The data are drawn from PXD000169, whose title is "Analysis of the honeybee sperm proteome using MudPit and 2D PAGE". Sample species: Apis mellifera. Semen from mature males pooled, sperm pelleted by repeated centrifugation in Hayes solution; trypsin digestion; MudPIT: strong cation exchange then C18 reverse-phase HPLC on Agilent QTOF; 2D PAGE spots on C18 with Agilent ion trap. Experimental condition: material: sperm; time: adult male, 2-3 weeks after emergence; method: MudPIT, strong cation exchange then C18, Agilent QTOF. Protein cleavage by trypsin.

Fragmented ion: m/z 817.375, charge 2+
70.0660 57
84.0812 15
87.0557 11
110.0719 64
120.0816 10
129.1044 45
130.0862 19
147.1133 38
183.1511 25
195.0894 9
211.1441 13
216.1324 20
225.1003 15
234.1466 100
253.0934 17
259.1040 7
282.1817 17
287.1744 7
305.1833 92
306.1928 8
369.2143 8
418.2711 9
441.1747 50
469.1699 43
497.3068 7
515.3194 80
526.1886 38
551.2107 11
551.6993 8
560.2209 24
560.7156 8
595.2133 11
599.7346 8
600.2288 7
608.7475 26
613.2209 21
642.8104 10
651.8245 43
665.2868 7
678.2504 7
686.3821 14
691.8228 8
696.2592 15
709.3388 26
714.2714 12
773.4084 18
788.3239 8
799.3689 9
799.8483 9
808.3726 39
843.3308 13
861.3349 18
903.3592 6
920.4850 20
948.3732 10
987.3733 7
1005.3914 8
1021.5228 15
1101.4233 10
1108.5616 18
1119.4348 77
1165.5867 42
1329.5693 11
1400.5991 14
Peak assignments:
mz,ion
147.1133,y1
234.1466,y2
305.1833,y3
418.2711,y4
515.3194,y5
686.3821,y7
773.4084,y8
920.4850,y9
1021.5228,y10
1108.5616,y11
1165.5867,y12
651.8245,y13²⁺
709.3388,y14²⁺
469.1699,b4
526.1886,b5
613.2209,b6
714.2714,b7
861.3349,b8
948.3732,b9
1005.3914,b10
1119.4348,b11
560.2209,b11²⁺
608.7475,b12²⁺
1329.5693,b13
665.2868,b13²⁺
1400.5991,b14
129.1044,y1-H2O
130.0862,y1-NH3
216.1324,y2-H2O
287.1744,y3-H2O
497.3068,y5-H2O
595.2133,b6-H2O
696.2592,b7-H2O
843.3308,b8-H2O
987.3733,b10-H2O
1101.4233,b11-H2O
551.2107,b11-H2O²⁺
551.6993,b11-NH3²⁺
599.7346,b12-H2O²⁺
600.2288,b12-NH3²⁺
441.1747,a4
808.3726,parent-H2O²⁺
183.1511,PL-CO internal
195.0894,HG internal
211.1441,PL internal
225.1003,DH-CO internal
253.0934,DH internal
259.1040,SGN internal
282.1817,PLA internal
369.2143,PLAS internal
70.0660,immonium P
84.0812,immonium K-NH3
87.0557,immonium N
110.0719,immonium H
120.0816,immonium F
560.7156,b11²⁺+i
Assignment: SEDHGSTFSGNPLASK
ID confidence: 99%
Modified residues: none | Molecular formula: C68H104N20O27 | Calculated mass: 1632.7380 Da | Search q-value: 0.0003 | Source protein: Ornithine aminotransferase, mitochondrial (410582, A0A7M7IW91) | Protein positions: 366-381 | Order not fixed by the main ion series: S1-E2